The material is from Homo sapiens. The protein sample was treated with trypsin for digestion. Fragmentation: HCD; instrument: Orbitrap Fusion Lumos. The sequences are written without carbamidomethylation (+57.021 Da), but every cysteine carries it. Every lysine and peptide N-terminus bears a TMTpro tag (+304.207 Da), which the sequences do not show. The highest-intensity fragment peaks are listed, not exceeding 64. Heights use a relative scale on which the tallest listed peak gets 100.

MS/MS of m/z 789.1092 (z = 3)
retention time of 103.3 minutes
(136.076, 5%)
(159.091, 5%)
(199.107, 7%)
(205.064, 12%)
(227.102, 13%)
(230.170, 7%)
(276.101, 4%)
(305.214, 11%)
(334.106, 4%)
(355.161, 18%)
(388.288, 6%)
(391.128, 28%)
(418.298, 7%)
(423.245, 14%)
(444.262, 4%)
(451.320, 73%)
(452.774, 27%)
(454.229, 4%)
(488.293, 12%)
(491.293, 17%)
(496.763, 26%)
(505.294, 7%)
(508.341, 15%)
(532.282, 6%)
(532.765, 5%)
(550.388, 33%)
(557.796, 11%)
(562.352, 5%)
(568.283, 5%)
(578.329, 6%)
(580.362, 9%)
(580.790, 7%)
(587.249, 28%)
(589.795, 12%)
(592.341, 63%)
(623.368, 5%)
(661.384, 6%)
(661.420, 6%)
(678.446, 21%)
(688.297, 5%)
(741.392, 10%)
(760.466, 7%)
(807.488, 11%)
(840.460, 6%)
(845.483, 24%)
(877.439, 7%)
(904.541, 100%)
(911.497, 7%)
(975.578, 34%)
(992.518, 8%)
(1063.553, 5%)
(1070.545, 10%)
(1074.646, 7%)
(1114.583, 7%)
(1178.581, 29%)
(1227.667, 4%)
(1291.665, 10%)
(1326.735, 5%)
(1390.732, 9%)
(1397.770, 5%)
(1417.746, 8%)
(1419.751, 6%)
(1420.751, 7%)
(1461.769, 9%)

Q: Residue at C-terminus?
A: Lysine (K).

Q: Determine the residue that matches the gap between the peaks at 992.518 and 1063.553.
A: It works out to 71.035, which fits alanine (A) (residue mass 71.037).

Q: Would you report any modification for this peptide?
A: Yes, the peptide is modified: oxidation on M6.

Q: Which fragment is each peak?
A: y1 451.320 | y2 550.388 | y3 678.446 | y4 807.488 | y5 904.541 | y5++ 452.774 | y6 975.578 | y6++ 488.293 | y7 1074.646 | b1 491.293 | b2 592.341 | b5 845.483 | b6 992.518 | b7 1063.553 | b8 1178.581 | b9 1291.665 | b10 1390.732 | b11 1461.769 | y3-NH3 661.420 | y5-NH3++ 444.262 | b8-CH4SO 1114.583 | b9-CH4SO 1227.667 | b10-CH4SO 1326.735 | b11-CH4SO 1397.770 | int. TP 199.107 | int. GM[Oxidation] 205.064 | int. PE 227.102 | int. GM[Oxidation]A 276.101 | int. M[Oxidation]AD 334.106 | int. PEQ 355.161 | int. GM[Oxidation]AD 391.128 | int. PEQV 454.229 | int. PVGM[Oxidation]AD 587.249 | imm(W) 159.091 | cleaved tag 305.214

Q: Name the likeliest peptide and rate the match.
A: WTPVGM[Oxidation]ADLVAPEQVK 0.99

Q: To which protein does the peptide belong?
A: Cyclin-G-associated kinase (GAK, O14976), residues 1249 to 1264.

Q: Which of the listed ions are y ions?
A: y1, y2, y3, y4, y5, y6 and y7.

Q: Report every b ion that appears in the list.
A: b1, b2, b5, b6, b7, b8, b9, b10 and b11.